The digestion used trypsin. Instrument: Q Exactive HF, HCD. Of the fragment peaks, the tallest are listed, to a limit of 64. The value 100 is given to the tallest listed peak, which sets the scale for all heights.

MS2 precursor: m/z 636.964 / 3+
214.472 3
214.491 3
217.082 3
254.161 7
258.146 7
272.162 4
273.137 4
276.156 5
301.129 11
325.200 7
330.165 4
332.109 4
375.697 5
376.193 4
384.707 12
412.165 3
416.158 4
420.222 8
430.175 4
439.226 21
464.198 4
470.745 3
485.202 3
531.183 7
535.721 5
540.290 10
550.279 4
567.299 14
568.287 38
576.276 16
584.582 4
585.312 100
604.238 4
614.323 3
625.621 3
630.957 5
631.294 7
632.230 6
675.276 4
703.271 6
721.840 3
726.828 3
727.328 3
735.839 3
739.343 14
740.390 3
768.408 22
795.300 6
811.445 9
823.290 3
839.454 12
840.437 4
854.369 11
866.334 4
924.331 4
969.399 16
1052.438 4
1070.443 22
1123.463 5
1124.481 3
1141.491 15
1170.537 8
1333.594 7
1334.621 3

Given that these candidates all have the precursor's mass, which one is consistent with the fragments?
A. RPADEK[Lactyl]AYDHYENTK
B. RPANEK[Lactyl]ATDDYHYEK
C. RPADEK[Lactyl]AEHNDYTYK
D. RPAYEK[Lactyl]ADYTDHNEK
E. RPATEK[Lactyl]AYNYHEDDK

B. Totals of matched b and y ions: 3 for A, 21 for B, 3 for C, 3 for D and 2 for E.

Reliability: 90%
Interpreted peaks: 276.156 [y2], 439.226 [y3], 576.276 [y4], 739.343 [y5], 854.369 [y6], 969.399 [y7], 485.202 [y7 2+], 1070.443 [y8], 535.721 [y8 2+], 1141.491 [y9], 254.161 [b2], 325.200 [b3], 568.287 [b5], 768.408 [b6], 384.707 [b6 2+], 839.454 [b7], 420.222 [b7 2+], 470.745 [b8 2+], 1170.537 [b10], 1333.594 [b11], 735.839 [b12 2+], 258.146 [y2-H2O], 1052.438 [y8-H2O], 1123.463 [y9-H2O], 550.279 [b5-H2O], 375.697 [b6-H2O 2+], 376.193 [b6-NH3 2+], 726.828 [b12-H2O 2+], 727.328 [b12-NH3 2+], 540.290 [a5], 811.445 [a7], 630.957 [prec-H2O 3+], 631.294 [prec-NH3 3+], 217.082 [TD internal], 272.162 [K[Lactyl]A internal], 273.137 [YH-CO internal], 301.129 [YH internal], 330.165 [EK[Lactyl] internal], 332.109 [TDD internal], 412.165 [HYE-H2O internal], 416.158 [DYH internal], 430.175 [HYE internal], 531.183 [DDYH internal]